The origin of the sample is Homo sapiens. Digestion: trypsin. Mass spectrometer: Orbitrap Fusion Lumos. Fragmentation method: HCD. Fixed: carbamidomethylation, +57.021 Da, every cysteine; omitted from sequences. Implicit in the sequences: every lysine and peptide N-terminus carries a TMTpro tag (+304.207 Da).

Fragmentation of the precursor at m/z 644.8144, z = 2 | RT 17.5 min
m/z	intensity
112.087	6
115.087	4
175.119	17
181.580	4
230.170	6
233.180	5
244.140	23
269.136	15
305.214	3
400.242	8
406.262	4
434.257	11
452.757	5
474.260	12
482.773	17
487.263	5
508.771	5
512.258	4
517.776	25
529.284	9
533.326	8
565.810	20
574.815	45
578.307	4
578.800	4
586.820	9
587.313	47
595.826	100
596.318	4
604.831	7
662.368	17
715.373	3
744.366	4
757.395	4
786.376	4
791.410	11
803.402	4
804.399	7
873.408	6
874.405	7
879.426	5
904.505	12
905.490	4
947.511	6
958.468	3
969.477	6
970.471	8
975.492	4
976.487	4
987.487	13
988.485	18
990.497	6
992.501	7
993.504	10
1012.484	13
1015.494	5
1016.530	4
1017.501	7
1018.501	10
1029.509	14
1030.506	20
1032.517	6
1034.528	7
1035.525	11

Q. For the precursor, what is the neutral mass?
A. The value is 1287.614 Da, the product of (m/z − 1.00728) and 2.

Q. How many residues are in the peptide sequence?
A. The peptide is 7 residues long.

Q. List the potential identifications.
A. EVEERS[+79.9663]R
Probability: 99%

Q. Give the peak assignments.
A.
prec-98^2	595.826
y2-98	244.140
y1	175.119
b3	662.368
b5^2	474.260
b1	434.257
b4	791.410
y4-98	529.284
b2	533.326
y3-98	400.242
b5	947.511
imm(R-17)	112.087
b6-98^2	508.771
b6-98	1016.530
y6-98	757.395
a1	406.262
intact tag	305.214

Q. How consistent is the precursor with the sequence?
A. Calculation gives m/z 644.8145, hence an error of -0.2 ppm.

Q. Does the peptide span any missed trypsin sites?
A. 1, C-terminal to R5.

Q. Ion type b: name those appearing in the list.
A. b1, b2, b3, b4 and b5.

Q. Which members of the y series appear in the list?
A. y1.